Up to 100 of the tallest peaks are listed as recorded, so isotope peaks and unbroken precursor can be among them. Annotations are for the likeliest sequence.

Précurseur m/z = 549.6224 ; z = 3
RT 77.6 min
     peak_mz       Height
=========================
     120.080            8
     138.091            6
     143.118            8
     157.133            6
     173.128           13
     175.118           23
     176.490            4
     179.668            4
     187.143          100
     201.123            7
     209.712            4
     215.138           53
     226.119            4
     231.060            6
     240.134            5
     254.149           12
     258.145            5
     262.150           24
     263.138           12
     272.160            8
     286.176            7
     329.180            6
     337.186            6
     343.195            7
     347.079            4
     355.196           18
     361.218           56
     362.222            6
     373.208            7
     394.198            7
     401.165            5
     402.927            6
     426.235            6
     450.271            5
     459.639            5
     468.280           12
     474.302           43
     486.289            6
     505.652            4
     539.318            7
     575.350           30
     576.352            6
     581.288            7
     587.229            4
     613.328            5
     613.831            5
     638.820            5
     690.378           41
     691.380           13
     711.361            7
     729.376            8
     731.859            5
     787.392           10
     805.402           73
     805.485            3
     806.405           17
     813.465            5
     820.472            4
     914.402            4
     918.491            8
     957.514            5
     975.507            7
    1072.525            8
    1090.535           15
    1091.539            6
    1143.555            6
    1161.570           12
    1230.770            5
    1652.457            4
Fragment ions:
a2 187.14
y7 805.40
y3 361.22
b2 215.14
y4 474.30
y6 690.38
y5 575.35
y2 262.15
y1 175.12
b4-H2O 355.20
y7 iso1 806.41
y10 1090.54
y6 iso1 691.38
int(SI-CO) 173.13
b5-H2O 468.28
y11 1161.57
int(LAS-H2O) 254.15
y7-H2O 787.39
y8 918.49
int(LAS) 272.16
b8 729.38
y9 975.51
b4 373.21
int(SI) 201.12
b8-H2O 711.36
b6-H2O 539.32
y7-H2O++ 394.20
b3 286.18
y11++ 581.29
int(ASIA) 343.20
y5 iso1 576.35
y11-H2O 1143.56
y3 iso1 362.22
y10 iso1 1091.54
int(DD) 231.06
b5 486.29
int(N[Deamidated]GLD) 401.17
First choice: TLASIAN[Deamidated]GLDDTLVSR - confident, 99%
Formula: C69H119N19O27; Precursor error: -4.2 ppm; Matched intensity: 80%; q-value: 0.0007; Protein: Flavin prenyltransferase UbiX (ubiX, A0A060HHC5); Residues: 108-123; Organism: Nitrososphaera viennensis

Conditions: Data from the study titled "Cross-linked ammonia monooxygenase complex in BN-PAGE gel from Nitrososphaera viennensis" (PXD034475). The specimen is from Nitrososphaera viennensis EN76. The sample: strain: EN76; material: membrane protein complex (ammonia monooxygenase band); treatment: DSSO cross-linking; medium: freshwater medium with ammonium chloride and pyruvate, continuous culture; extract: DDM membrane extract, BN-PAGE band 7. Cleaved with trypsin. Setup: Q Exactive HF, HCD.